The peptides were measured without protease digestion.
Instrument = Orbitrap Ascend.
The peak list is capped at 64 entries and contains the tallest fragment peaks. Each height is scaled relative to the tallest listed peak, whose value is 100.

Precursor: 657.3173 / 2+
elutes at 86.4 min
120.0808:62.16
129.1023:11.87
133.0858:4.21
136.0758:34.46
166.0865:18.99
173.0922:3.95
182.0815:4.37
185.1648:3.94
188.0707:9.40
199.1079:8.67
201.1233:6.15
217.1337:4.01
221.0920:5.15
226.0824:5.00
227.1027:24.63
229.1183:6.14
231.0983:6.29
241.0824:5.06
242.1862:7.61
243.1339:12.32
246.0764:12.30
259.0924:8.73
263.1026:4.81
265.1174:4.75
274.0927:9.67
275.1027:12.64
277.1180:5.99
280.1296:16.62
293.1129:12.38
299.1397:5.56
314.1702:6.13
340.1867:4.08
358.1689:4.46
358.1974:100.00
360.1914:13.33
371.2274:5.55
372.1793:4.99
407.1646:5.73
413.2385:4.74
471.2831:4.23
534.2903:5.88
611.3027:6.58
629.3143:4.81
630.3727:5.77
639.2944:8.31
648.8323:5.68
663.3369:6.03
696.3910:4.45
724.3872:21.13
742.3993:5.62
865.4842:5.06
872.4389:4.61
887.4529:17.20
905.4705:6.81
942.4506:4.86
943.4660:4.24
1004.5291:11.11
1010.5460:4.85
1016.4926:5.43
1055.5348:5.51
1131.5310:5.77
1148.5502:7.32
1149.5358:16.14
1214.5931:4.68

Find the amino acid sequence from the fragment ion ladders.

Precursor neutral mass is 1312.620 Da (m/z 657.3173, charge state 2+).

y series (read from the C-terminus; start 19.018, water plus a proton):
y1 166.0865: +147.0687 = F
y2 280.1296: +114.0431 = N
y? 942.4506: +662.3210 = a gap of unknown composition
y? 1055.5348: +113.0842 = L/I
Difference between MH+ and the last y ion: 258.09 = maybe E + E

The b series is read from the N-terminus and starts from a proton (1.007):
b2 259.0924: +258.0851 = maybe E + E
b3 372.1793: +113.0869 = L/I
b5 629.3143: +257.1350 = possibly A + W, or E + K, or R + T (order not shown)
b6 742.3993: +113.0850 = L/I
b7 905.4705: +163.0712 = Y
b9 1148.5502: +243.0797 = possibly D + Q, or E + N (order not shown)
Going from the last b ion to the whole peptide (MH+ minus water): 147.07 = F

From b 905.4705, y 280.1296 and the neutral mass: 129.03 = E

So far the sequence reads {258.0851}L{257.1350}LYENF, with masses in place of the unread parts. L is written for L/I.

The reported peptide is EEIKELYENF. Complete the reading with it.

EE weighs 258.085, for the gap of 258.0851.
KE weighs 257.138, for the gap of 257.1350.
Whole peptide: calculated 1312.619 Da, measured 1312.620.

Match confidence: 99%
Peak identities: Imm-F 120.0808, Imm-Y 136.0758, y1 166.0865, a2 231.0983, b2-H2O 241.0824, b2 259.0924, y2-NH3 263.1026, y2 280.1296, int EIK 371.2274, b3 372.1793, int KELY 534.2903, b5-H2O 611.3027, b5 629.3143, b6-H2O 724.3872, b6 742.3993, b7-H2O 887.4529, b7 905.4705, y7 942.4506, b8-H2O 1016.4926, y8 1055.5348, b9-NH3 1131.5310, b9 1148.5502